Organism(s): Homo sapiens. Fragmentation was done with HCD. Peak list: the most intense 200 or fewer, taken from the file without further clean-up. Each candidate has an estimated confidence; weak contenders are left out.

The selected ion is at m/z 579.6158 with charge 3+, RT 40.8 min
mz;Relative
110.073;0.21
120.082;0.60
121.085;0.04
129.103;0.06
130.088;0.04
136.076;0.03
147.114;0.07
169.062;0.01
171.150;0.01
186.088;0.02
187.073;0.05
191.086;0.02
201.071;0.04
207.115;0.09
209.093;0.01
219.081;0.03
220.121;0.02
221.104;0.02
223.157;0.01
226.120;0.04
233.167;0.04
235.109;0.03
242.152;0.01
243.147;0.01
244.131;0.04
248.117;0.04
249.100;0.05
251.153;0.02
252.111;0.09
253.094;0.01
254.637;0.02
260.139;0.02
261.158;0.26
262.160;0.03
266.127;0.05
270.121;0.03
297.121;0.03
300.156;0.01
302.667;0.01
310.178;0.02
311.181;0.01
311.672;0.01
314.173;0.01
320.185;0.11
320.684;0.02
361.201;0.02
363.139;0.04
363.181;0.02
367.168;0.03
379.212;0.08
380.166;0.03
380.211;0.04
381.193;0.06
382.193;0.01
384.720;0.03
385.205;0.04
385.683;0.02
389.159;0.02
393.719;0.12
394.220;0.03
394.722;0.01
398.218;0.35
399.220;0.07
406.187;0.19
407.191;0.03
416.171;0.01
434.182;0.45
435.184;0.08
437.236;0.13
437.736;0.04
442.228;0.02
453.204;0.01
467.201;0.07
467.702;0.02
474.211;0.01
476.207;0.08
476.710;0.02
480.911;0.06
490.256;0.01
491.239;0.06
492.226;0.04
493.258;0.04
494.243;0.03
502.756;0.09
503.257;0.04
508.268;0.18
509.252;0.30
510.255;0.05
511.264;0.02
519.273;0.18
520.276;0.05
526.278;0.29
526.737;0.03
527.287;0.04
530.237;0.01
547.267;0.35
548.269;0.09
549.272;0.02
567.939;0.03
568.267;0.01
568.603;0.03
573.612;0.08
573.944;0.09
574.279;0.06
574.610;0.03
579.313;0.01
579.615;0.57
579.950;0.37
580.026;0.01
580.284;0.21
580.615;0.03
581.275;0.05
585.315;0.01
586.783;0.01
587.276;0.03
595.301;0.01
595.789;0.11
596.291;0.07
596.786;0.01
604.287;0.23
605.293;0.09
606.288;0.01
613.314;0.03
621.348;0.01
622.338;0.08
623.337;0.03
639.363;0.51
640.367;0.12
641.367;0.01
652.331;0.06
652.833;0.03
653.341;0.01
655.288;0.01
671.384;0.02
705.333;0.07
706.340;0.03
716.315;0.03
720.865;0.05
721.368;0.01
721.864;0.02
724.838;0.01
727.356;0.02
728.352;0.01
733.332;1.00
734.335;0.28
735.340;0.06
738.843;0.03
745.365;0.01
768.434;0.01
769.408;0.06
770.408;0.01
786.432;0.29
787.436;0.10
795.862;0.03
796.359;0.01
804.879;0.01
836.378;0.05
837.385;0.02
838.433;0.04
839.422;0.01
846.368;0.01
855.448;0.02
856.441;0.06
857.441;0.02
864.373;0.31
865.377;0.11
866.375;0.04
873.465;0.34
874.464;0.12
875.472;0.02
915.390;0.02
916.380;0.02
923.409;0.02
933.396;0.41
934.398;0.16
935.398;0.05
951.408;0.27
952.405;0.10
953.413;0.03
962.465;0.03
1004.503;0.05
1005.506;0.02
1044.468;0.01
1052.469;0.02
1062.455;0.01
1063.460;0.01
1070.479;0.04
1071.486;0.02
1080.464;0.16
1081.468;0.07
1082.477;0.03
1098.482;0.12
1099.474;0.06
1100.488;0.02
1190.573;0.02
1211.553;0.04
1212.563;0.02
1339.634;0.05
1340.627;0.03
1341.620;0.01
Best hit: [Gln->pyro-Glu]-QGQHIGEMSFLQHNK, 99%
Molecular formula: C75H113N23O23S | Calculated mass: 1735.8100 Da | Precursor mass error: +8.9 ppm | Matched intensity: 90% | Bonds covered: 13 of 14 | Neutral mass: 1735.826 Da | Order not shown by the fragments: Q1-G2
Labelled peaks: y1 +K at 147.114, y2 +N at 261.158, y3 +H at 398.218, y4 +Q at 526.278, y5 +L at 639.363, y5^2+ at 320.185, y6 +F at 786.432, y6^2+ at 393.719, y7 +S at 873.465, y7^2+ at 437.236, y8 +M at 1004.503, y8^2+ at 502.756, y10 +GE at 1190.573, y10^2+ at 595.789, y11^2+ +I at 652.331, y12^2+ +H at 720.865, y12^3+ at 480.911, b2 +[Gln->pyro-Glu]-QG at 169.062, b3 +Q at 297.121, b4 +H at 434.182, b5 +I at 547.267, b6 +G at 604.287, b7 +E at 733.332, b7^2+ at 367.168, b8 +M at 864.373, b9 +S at 951.408, b9^2+ at 476.207, b10 +F at 1098.482, b11 +L at 1211.553, b11^2+ at 606.288, b13^2+ +QH at 738.843, b14^2+ +N at 795.862, y1-H2O at 129.103, y1-NH3 at 130.088, y2-H2O at 243.147, y2-NH3 at 244.131, y3-NH3 at 381.193, y4-H2O at 508.268, y4-NH3 at 509.252, y5-NH3 at 622.338, y5-NH3^2+ at 311.672, y6-NH3 at 769.408, y6-NH3^2+ at 385.205, y7-H2O at 855.448, y7-NH3 at 856.441, y8-NH3^2+ at 494.243, y10-H2O^2+ at 586.783, y10-NH3^2+ at 587.276, b4-H2O at 416.171, b5-NH3 at 530.237, b8-H2O at 846.368, b9-H2O at 933.396, b9-H2O^2+ at 467.201, b10-H2O at 1080.464, a4 at 406.187, a5 at 519.273, a7 at 705.333, a8 at 836.378, a9 at 923.409, a10 at 1070.479, p-H2O^3+ at 573.612, p-NH3^3+ at 573.944, p^3+ at 579.615, internal GQ at 186.088, internal GE at 187.073, internal MS-CO at 191.086, internal MS-H2O at 201.071, internal SF-CO at 207.115, internal MS at 219.081, internal HI-CO at 223.157, internal SF at 235.109, internal LQ at 242.152, internal HI at 251.153, internal HN at 252.111, internal QH at 266.127, internal IGE at 300.156, internal QHI at 379.212, internal LQHN at 493.258, immonium H at 110.073, immonium F at 120.082, immonium F 13C at 121.085, y2 13C at 262.160, y5^2+ 13C at 320.684, y3-NH3 13C at 382.193, y6^2+ 13C at 394.220, y6^2+ 13C2 at 394.722, y3 13C at 399.220, a4 13C at 407.191, b4 13C at 435.184, y7^2+ 13C at 437.736, b9-H2O^2+ 13C at 467.702, b9^2+ 13C at 476.710, y8^2+ 13C at 503.257, y4-NH3 13C at 510.255, a5 13C at 520.276, b5 13C at 548.269, b5 13C2 at 549.272, p-NH3^3+ 13C at 574.279, p-NH3^3+ 13C2 at 574.610, p^3+ 13C at 579.950, p^3+ 13C2 at 580.284, p^3+ 13C3 at 580.615, y10^2+ 13C at 596.291, b6 13C at 605.293, y5-NH3 13C at 623.337, y5 13C at 640.367, y5 13C2 at 641.367, y11^2+ 13C at 652.833, y11^2+ 13C2 at 653.341, a7 13C at 706.340, y12^2+ 13C at 721.368, b7 13C at 734.335, b7 13C2 at 735.340, y6-NH3 13C at 770.408, y6 13C at 787.436, b14^2+ 13C at 796.359, a8 13C at 837.385, y7-NH3 13C at 857.441, b8 13C at 865.377, b8 13C2 at 866.375, y7 13C at 874.464, y7 13C2 at 875.472, b9-H2O 13C at 934.398, b9-H2O 13C2 at 935.398, b9 13C at 952.405, b9 13C2 at 953.413, y8 13C at 1005.506, a10 13C at 1071.486, b10-H2O 13C at 1081.468, b10-H2O 13C2 at 1082.477, b11 13C at 1212.563